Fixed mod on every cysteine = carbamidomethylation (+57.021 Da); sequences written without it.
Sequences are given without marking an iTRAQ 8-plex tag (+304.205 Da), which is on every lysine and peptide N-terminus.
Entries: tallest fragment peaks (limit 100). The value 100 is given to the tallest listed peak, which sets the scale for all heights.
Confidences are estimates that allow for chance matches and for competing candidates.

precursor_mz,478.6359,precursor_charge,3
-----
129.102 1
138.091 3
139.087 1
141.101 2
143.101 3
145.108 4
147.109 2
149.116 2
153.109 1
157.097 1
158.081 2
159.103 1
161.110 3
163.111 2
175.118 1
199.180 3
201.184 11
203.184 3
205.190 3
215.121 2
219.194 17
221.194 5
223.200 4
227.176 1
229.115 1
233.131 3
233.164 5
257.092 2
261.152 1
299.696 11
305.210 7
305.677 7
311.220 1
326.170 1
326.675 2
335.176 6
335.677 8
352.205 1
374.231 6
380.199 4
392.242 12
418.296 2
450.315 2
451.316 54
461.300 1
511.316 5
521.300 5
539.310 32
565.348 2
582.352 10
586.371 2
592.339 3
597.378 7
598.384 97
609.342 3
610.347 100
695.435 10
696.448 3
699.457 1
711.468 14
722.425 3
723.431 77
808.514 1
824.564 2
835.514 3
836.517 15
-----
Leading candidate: SFALIFK
Reliability: 0.99
Modifications: only the fixed ones; Formula: C56[13C]14H112N14[15N]2O15; Explained intensity: 75%; Backbone bonds with an ion: 6 of 6; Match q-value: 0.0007; Protein: Uncharacterized protein (PTTT1_LOCUS32955, A0A8J9TGE7); Position in protein: 358-364; Organism: Phaeodactylum tricornutum; Order not fixed by the main ion series: none
Ions assigned:
m/z 199.180: int(LI-28)
m/z 227.176: int(LI)
m/z 299.696: y2^2
m/z 305.210: cleaved tag
m/z 392.242: b1
m/z 451.316: y1
m/z 511.316: a2
m/z 521.300: b2-18
m/z 539.310: b2
m/z 582.352: a3
m/z 592.339: b3-18
m/z 598.384: y2
m/z 610.347: b3
m/z 695.435: a4
m/z 711.468: y3
m/z 723.431: b4
m/z 836.517: b5

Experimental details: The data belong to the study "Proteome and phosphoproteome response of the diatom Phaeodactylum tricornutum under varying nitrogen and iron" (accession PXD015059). Sample species: Phaeodactylum tricornutum. Recorded for this sample: material: cells. The sample was digested using trypsin. For these measurements the instrument was LTQ Orbitrap Velos.